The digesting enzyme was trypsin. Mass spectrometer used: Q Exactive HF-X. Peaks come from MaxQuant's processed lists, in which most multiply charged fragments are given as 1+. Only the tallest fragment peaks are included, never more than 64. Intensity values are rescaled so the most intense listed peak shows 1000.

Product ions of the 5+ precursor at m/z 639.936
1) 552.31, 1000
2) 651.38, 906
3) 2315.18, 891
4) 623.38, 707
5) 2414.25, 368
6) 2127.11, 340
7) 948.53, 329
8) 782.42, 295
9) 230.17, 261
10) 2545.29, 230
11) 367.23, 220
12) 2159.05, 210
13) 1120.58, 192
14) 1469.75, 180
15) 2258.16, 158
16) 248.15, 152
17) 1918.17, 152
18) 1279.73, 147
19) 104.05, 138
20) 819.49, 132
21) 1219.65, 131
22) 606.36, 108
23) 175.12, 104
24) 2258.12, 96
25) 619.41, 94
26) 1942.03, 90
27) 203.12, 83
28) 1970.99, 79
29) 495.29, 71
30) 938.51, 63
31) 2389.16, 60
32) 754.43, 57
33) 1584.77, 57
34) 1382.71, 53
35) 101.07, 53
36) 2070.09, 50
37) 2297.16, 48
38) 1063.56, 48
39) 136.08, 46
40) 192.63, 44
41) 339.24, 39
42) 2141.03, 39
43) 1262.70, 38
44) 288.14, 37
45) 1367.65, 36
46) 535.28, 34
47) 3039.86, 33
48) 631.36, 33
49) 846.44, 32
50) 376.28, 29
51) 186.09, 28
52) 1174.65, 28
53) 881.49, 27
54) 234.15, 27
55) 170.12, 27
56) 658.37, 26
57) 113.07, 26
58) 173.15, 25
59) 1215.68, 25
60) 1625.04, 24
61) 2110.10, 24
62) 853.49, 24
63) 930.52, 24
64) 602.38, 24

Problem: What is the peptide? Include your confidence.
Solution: [TMT6plex]-HQGVMVGMGQK[TMT6plex]DSYVGDEAQ[Deamidated]SK[TMT6plex]R [98%]

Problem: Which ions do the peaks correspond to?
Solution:
mz,ion
101.07,imm(Q)
104.05,imm(M)
136.08,imm(Y)
175.12,y1
186.09,int QG
230.17,whole tag
248.15,b2^2
288.14,int GVM
339.24,a1
367.23,b1
495.29,b2
535.28,b8^2
552.31,b3
602.38,y3-NH3
619.41,y3
623.38,a4
651.38,b4
658.37,int GQK[TMT6plex]D
754.43,a5
782.42,b5
819.49,y5
853.49,a6
881.49,b6
930.52,y6-H2O
938.51,b7
948.53,y6
1063.56,y7
1120.58,y8
1219.65,y9
1382.71,y10
1469.75,y11
1584.77,y12
1942.03,y13
2070.09,y14
2110.10,y15-NH3
2127.11,y15
2258.16,y16
2297.16,y17-H2O
2315.18,y17
2414.25,y18
2545.29,y19

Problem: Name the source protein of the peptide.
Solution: Actin, cytoplasmic 2 (ACTG1, P63261), residues 40 to 62 (not unique: other genes encoding it, 5).